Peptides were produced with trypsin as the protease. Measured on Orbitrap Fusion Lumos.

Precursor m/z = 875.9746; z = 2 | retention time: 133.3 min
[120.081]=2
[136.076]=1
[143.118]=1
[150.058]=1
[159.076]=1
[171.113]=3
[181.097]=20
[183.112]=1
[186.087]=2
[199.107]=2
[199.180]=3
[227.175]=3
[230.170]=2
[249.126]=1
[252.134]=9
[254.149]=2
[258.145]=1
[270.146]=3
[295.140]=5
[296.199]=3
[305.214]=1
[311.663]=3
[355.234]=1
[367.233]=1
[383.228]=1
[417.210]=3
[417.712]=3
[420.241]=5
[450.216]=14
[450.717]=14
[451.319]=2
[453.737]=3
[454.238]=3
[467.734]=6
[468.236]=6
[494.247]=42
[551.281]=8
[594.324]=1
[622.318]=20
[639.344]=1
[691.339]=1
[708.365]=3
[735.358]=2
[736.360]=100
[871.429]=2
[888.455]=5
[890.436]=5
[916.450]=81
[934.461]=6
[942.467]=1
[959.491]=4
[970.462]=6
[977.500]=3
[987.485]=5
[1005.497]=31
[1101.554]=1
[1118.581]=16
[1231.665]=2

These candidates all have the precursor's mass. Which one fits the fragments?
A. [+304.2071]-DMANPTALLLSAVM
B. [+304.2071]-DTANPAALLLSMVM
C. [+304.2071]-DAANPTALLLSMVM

Candidate A: [+304.2071]-DMANPTALLLSAVM.

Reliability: firm
Labelled peaks: internal AV-CO 143.12 | y1 150.06 | internal SA 159.08 | internal AV 171.11 | internal PT-H2O 181.10 | internal AN 186.09 | internal PT 199.11 | internal LL-CO 199.18 | internal LL 227.18 | y2 249.13 | internal PTA-H2O 252.13 | internal SAV 258.15 | internal PTA 270.15 | tag ion 305.21 | internal PTAL 383.23 | b1 420.24 | b2 551.28 | a3 594.32 | b3 622.32 | a4 708.37 | b4 736.36 | b6-H2O 916.45 | b6 934.46 | a7 977.50 | b7-H2O 987.49 | b7 1005.50 | b8-NH3 1101.55 | b8 1118.58 | b9 1231.67